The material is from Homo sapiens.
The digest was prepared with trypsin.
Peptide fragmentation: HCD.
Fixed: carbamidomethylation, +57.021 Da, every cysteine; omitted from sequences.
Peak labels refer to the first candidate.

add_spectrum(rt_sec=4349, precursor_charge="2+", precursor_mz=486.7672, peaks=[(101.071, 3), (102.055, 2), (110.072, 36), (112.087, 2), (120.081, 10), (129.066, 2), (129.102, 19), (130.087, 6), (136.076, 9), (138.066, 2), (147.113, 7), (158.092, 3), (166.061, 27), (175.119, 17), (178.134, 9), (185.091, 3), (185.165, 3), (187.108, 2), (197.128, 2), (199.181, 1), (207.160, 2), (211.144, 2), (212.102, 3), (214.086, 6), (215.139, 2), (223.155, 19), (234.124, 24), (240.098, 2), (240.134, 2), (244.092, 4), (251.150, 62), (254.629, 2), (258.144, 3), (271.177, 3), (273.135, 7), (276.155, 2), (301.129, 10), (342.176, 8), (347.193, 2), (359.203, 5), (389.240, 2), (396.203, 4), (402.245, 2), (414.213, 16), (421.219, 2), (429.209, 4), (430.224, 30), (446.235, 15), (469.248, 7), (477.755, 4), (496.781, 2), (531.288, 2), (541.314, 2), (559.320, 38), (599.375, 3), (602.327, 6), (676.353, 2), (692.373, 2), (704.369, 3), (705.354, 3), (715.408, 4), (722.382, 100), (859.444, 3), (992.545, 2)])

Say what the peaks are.
175.119 → y1+ +R
359.203 → y3+ +PS
446.235 → y4+ +S
559.320 → y5+ +L
722.382 → y6+ +Y
859.444 → y7+ +H
430.224 → y7++
251.150 → b2+ +LH
414.213 → b3+ +Y
158.092 → y1-NH3+
342.176 → y3-NH3+
429.209 → y4-NH3+
541.314 → y5-H2O+
704.369 → y6-H2O+
705.354 → y6-NH3+
421.219 → y7-H2O++
396.203 → b3-H2O+
347.193 → b6-H2O++
223.155 → a2+
185.091 → internal SP
273.135 → internal HY-CO
301.129 → internal HY
110.072 → imm H
112.087 → imm R-NH3
136.076 → imm Y

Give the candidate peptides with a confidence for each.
{"LHYLSPSR": 0.99}

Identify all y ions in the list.
y1, y3, y4, y5, y6 and y7.

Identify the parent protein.
Epididymal secretory protein E3-alpha (EDDM3A, Q14507), residues 36 to 43.

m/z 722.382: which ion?
That peak, m/z 722.382, is y6+: the last 6 residues (YLSPSR), charge 1+.